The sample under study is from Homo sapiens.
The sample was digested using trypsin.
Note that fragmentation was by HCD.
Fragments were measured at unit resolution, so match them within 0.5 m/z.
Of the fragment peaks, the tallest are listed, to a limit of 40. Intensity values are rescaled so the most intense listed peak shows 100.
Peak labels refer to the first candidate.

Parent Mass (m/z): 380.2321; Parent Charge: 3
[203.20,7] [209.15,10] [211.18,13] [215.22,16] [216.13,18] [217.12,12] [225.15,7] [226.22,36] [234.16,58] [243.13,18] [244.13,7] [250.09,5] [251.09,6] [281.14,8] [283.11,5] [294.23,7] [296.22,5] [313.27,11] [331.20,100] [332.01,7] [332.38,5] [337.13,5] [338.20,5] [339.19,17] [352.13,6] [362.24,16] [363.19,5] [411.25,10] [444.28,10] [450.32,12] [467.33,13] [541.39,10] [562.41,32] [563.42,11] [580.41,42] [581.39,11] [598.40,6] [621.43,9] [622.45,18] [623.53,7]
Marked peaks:
y_2 +SK: 234.16
y_3 +P: 331.20
y_4 +L: 444.28
y_5 +P: 541.39
b_2 +EL: 243.13
b_5 +NKL: 598.40
y_2-H2O: 216.13
b_2-H2O: 225.15
b_4-H2O: 467.33
a_2: 215.22
b_3-H2O or b_6-H2O²⁺: 339.19
Putative peptide: ELNKLPLPSK
Confidence: very strong, 99%
Next best: -
Mods: none; Calculated monoisotopic mass: 1137.6758 Da; Precursor error: -1.1 ppm; Backbone bonds with an ion: 5 of 9; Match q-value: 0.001; Protein's organism: Homo sapiens; Measured neutral mass: 1137.674 Da; Stretches of unproven order: E1-L2, N3-L5, S9-K10